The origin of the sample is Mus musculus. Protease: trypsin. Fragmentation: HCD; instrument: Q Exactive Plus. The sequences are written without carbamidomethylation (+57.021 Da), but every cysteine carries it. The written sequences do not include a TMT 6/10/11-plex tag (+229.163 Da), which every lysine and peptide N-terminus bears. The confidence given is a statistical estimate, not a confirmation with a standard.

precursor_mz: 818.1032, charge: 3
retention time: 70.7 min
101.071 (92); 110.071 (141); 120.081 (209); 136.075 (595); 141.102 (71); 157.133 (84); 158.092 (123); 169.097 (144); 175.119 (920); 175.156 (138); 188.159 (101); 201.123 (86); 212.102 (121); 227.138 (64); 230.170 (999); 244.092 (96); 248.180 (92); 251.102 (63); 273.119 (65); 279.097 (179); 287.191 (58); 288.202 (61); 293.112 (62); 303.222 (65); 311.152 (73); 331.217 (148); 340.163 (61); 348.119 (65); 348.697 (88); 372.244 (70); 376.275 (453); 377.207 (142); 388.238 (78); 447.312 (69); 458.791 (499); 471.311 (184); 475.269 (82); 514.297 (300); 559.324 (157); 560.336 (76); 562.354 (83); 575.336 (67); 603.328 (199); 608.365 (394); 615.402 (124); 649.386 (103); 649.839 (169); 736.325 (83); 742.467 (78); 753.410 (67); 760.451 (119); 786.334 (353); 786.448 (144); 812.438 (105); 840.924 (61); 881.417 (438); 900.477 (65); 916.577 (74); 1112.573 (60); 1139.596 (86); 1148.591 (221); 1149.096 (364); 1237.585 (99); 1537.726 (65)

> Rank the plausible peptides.
TGSQYDIQDAIDKGLVDR
How sure: confident

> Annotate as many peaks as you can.
immonium Q	101.071
immonium Y	136.075
y1-NH3	158.092
y1	175.119
whole tag	230.170
y2-NH3	273.119
a1	303.222
b1	331.217
b2	388.238
y6++	458.791
b3	475.269
a4	575.336
b4	603.328
y9++	608.365
y12++	786.448
parent-NH3+++	812.438
b6	881.417
y6	916.577
b17++	1139.596
b9	1237.585

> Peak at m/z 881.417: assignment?
m/z 881.417 is assigned as b6, that is, the first 6 residues (TGSQYD), charge 1+.

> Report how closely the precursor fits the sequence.
The theoretical value, m/z 818.1076, yields a relative error of -5.4 ppm.